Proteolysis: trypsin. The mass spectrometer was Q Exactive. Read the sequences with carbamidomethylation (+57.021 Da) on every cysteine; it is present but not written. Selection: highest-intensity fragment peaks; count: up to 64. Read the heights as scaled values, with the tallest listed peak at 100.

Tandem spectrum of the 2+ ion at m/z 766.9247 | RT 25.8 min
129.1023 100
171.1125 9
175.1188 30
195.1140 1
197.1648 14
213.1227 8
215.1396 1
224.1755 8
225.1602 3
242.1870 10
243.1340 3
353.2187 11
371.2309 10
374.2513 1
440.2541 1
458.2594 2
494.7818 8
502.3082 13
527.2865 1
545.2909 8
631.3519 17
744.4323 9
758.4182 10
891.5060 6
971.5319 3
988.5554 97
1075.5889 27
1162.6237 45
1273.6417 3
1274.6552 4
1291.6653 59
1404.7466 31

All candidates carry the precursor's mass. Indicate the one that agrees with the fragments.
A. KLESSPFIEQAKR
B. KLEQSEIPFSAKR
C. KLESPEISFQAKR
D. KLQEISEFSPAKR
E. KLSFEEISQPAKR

Option: A; peptide: KLESSPFIEQAKR.

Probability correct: 99%
Peak assignments: 175.1188 (y1) | 215.1396 (LE-CO internal) | 224.1755 (b2-H2O) | 225.1602 (b2-NH3) | 242.1870 (b2) | 243.1340 (LE internal) | 353.2187 (b3-H2O) | 371.2309 (b3) | 374.2513 (y3) | 440.2541 (b4-H2O) | 458.2594 (b4) | 494.7818 (y8^2) | 502.3082 (y4) | 527.2865 (b5-H2O) | 545.2909 (b5) | 631.3519 (y5) | 744.4323 (y6) | 758.4182 (parent-NH3^2) | 891.5060 (y7) | 971.5319 (y8-NH3) | 988.5554 (y8) | 1075.5889 (y9) | 1162.6237 (y10) | 1273.6417 (y11-H2O) | 1274.6552 (y11-H2O iso1) | 1291.6653 (y11) | 1404.7466 (y12)